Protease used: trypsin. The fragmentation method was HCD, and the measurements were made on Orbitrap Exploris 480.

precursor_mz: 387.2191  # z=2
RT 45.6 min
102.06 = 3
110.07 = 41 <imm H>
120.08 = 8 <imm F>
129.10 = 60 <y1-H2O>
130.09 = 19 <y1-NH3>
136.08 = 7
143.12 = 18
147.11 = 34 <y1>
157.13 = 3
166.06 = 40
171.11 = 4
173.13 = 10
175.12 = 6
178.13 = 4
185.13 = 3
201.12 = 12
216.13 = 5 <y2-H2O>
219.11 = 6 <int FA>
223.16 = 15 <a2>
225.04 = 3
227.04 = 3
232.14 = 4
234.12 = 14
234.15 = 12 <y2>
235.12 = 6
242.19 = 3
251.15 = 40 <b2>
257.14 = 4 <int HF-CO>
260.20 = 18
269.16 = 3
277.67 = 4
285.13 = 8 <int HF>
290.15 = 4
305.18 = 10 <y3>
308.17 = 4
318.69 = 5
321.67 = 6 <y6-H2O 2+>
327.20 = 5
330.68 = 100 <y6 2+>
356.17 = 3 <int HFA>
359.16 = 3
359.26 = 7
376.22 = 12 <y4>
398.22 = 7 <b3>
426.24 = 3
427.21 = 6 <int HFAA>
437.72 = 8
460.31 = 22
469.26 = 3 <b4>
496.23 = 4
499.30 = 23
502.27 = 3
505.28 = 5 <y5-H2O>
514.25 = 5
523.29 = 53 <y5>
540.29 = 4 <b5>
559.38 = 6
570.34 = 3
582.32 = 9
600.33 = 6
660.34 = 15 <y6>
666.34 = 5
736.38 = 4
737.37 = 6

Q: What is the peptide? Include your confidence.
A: IHFAASK
Posterior probability: 99%
Lower-ranked matches: none

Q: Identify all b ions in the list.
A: b2, b3, b4 and b5.

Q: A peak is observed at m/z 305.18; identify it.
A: The peak at m/z 305.18 comes from y3, that is, the last 3 residues (ASK), charge 1+.

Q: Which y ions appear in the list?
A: y1, y2, y3, y4, y5 and y6.

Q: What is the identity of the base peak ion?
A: The peak at m/z 330.68 belongs to y6 2+, i.e. the last 6 residues (HFAASK), charge 2+.